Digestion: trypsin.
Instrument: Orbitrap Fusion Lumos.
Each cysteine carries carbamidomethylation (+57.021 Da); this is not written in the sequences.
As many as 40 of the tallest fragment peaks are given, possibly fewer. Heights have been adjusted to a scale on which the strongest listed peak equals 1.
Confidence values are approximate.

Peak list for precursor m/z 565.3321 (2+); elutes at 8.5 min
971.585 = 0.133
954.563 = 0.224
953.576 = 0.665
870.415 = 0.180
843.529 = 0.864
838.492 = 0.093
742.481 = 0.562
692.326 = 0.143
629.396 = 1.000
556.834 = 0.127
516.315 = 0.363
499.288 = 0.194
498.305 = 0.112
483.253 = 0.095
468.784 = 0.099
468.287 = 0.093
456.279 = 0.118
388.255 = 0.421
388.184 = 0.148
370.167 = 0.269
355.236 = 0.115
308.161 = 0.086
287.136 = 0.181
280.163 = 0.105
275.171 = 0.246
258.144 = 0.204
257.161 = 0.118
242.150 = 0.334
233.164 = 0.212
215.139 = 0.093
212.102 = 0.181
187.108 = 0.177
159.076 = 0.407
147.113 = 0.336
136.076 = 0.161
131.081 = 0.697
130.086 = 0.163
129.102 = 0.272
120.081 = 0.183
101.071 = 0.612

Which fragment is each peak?
  147.113 y1 +K
  275.171 y2 +Q
  388.255 y3 +L
  516.315 y4 +Q
  629.396 y5 +L
  742.481 y6 +I
  843.529 y7 +T
  971.585 y8 +Q
  159.076 b2 +SA
  287.136 b3 +Q
  388.184 b4 +T
  129.102 y1-H2O
  130.086 y1-NH3
  257.161 y2-H2O
  258.144 y2-NH3
  498.305 y4-H2O
  499.288 y4-NH3
  953.576 y8-H2O
  954.563 y8-NH3
  370.167 b4-H2O
  483.253 b5-H2O
  131.081 a2
  215.139 int TI
  242.150 int LQ
  355.236 int ILQ
  456.279 int QTIL
  101.071 imm Q

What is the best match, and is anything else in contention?
1) SAQTILQLQK (secure, 99%)

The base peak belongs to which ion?
m/z 629.396 is due to y5, that is, the last 5 residues (LQLQK), charge 1+.

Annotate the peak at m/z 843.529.
m/z: 843.529 | Ion: y7 | Description: the last 7 residues (TILQLQK), charge 1+